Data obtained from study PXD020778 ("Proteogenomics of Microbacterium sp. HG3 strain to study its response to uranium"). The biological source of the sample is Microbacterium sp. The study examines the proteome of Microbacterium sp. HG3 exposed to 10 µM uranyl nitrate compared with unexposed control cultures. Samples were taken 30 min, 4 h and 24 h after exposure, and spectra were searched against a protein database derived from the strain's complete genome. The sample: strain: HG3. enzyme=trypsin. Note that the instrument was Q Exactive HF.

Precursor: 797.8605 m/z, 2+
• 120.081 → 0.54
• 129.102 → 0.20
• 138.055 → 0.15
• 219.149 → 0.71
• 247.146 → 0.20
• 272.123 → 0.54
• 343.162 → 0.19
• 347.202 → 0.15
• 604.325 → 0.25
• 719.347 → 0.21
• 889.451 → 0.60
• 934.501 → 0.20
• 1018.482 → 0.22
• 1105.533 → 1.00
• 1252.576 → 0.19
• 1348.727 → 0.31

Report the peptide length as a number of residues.
Residues: 15.

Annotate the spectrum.
1105.53 is y(10), 889.45 is y(8), 272.12 is b(3), 604.33 is y(5), 1018.48 is y(9), 719.35 is y(6), 1252.58 is y(11), 343.16 is b(4), 347.20 is y(3)

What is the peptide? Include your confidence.
GDVAM[+15.9949]SEGLDWATAR (0.99)

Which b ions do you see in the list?
b3 and b4.

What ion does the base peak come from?
m/z 1105.533, ion y(10), the last 10 residues (SEGLDWATAR), charge 1+.

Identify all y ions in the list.
y3, y5, y6, y8, y9, y10 and y11.

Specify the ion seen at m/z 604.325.
The ion at m/z 604.325 is y(5), corresponding to the last 5 residues (WATAR), charge 1+.